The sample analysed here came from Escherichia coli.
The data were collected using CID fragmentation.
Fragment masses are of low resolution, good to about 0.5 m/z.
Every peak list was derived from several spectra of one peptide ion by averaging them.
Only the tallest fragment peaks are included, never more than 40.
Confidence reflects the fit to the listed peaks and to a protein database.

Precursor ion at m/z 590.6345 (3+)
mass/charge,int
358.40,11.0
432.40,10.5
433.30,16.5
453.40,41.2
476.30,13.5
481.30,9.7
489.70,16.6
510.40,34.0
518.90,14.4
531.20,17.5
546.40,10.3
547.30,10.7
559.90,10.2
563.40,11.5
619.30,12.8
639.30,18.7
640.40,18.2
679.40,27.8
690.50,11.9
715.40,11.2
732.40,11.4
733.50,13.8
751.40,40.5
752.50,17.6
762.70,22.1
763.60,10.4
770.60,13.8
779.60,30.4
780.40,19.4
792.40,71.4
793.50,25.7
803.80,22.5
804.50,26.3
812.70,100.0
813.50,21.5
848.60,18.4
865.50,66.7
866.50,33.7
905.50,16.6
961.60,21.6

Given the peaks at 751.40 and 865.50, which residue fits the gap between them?
For a gap of 114.10, the match is asparagine (N), with residue mass 114.04.

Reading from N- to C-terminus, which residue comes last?
K (lysine).

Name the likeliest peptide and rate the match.
RM(+15.99)YPDILNYDQVVK
Probability: 99%

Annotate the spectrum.
  433.30 y7++
  453.40 b7++
  510.40 b8++
  546.40 y9++
  547.30 b4-NH3+
  679.40 b5+
  751.40 y6+
  752.50 y6+ 13C
  792.40 b6+
  793.50 b6+ 13C
  812.70 b13++
  865.50 y7+
  866.50 y7+ 13C
  905.50 b7+

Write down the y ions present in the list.
y6, y7 and y9.

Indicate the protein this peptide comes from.
Anaerobic ribonucleoside-triphosphate reductase (nrdD, P28903), residues 360 to 373.